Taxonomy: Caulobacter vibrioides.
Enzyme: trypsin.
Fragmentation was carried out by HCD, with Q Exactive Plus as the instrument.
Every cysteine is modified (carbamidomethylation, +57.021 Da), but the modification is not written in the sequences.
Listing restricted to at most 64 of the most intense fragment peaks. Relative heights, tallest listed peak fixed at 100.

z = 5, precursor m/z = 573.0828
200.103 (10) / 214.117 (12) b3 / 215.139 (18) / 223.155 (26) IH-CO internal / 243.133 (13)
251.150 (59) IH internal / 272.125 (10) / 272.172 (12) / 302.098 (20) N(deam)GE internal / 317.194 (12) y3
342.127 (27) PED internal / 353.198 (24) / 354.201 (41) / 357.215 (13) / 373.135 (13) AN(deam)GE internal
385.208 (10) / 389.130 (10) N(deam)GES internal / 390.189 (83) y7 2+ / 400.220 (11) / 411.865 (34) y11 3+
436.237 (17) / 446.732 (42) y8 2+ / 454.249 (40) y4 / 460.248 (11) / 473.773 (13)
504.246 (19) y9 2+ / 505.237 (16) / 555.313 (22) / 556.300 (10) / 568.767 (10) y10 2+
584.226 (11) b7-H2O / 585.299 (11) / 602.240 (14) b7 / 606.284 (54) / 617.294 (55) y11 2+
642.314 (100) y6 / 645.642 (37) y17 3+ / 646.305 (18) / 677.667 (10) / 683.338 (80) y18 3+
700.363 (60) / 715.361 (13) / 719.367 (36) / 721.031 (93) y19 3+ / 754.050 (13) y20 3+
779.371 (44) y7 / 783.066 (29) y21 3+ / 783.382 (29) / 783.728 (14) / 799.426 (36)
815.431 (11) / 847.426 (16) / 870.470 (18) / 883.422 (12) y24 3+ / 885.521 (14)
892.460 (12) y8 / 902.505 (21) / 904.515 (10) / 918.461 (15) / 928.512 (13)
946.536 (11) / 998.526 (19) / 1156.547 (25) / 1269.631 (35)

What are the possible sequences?
AAAN(deam)GESVILVREETSPEDIHGMHAAR
Reliability: 90%

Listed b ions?
b3 and b7.

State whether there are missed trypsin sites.
Cleavage was missed after R12, for a total of 1.

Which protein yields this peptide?
Pyruvate, phosphate dikinase (CCNA_01538, A0A0H3C7L8), residues 437 to 463.